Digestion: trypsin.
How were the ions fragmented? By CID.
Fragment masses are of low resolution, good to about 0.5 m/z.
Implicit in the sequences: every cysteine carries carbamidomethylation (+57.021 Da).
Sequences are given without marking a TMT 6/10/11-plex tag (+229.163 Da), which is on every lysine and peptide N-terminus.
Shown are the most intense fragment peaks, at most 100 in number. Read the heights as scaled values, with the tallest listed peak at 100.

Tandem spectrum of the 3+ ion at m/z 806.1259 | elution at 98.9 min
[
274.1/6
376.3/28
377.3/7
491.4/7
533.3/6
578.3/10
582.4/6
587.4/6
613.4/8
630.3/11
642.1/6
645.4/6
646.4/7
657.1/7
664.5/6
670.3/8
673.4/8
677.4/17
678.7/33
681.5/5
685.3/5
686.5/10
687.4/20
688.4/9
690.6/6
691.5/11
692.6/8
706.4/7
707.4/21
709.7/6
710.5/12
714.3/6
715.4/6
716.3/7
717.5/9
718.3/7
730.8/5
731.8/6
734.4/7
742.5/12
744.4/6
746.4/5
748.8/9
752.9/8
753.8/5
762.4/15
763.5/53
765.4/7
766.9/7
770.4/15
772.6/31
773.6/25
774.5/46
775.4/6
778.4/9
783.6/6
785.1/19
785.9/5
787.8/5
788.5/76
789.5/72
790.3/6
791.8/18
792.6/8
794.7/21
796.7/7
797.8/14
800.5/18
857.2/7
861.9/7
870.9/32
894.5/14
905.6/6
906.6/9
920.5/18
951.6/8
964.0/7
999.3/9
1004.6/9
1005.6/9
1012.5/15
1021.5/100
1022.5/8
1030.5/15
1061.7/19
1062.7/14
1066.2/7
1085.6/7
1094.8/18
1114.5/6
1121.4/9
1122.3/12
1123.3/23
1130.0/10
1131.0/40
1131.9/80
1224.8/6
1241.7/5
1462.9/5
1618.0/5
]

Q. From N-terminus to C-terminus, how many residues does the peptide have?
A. Its length is 18 residues.

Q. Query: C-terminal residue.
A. That is lysine (K).

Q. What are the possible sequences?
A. GAGTNGLPTKGPTEVSDK - 0.99

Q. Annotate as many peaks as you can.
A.
m/z 376.3: y1
m/z 491.4: y2
m/z 578.3: y3
m/z 677.4: y4
m/z 1004.6: y7
m/z 1061.7: y8
m/z 894.5: y13^2
m/z 1030.5: y16^2
m/z 630.3: b5
m/z 687.4: b6
m/z 800.5: b7
m/z 678.7: b10^2
m/z 707.4: b11^2
m/z 870.9: b14^2
m/z 920.5: b15^2
m/z 1021.5: b17^2
m/z 788.5: y5-H2O
m/z 613.4: b5-NH3
m/z 670.3: b6-NH3
m/z 377.3: y1 M+1
m/z 688.4: b6 M+1
m/z 1062.7: y8 M+1

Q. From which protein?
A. UPF0729 protein C18orf32 homolog (Q91WE4), residues 52 to 69.

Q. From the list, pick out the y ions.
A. y1, y2, y3, y4, y7, y8, y13 and y16.